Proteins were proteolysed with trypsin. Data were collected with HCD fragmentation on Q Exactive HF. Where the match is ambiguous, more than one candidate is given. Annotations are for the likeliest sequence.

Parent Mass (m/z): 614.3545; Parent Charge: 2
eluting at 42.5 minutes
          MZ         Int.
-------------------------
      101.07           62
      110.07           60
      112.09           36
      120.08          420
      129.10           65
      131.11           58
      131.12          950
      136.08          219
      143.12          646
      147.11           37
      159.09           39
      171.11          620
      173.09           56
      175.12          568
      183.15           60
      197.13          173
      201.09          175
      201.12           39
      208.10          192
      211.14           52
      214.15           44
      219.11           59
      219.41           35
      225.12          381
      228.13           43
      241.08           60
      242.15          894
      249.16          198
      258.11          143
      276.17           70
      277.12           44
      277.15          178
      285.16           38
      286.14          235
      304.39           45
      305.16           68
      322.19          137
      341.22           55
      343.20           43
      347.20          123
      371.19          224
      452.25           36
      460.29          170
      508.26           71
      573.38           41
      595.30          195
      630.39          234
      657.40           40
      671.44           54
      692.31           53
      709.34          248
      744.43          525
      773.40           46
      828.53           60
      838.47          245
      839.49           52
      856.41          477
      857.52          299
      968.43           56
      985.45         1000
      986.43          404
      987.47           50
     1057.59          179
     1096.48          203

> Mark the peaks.
175.12 y1 +R
276.17 y2 +T
347.20 y3 +A
460.29 y4 +L
573.38 y5 +L
630.39 y6 +G
744.43 y7 +N
857.52 y8 +L
1057.59 y10 +AE
171.11 b2 +GL
242.15 b3 +A
371.19 b4 +E
143.12 a2
214.15 a3
343.20 a4
285.16 LNG internal
112.09 imm R-17

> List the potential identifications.
GLAELNGLLATR (0.99)

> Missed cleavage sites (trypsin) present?
It has none.

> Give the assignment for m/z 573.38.
Ion: y5. m/z: 573.38. Corresponds to the last 5 residues (LLATR), charge 1+.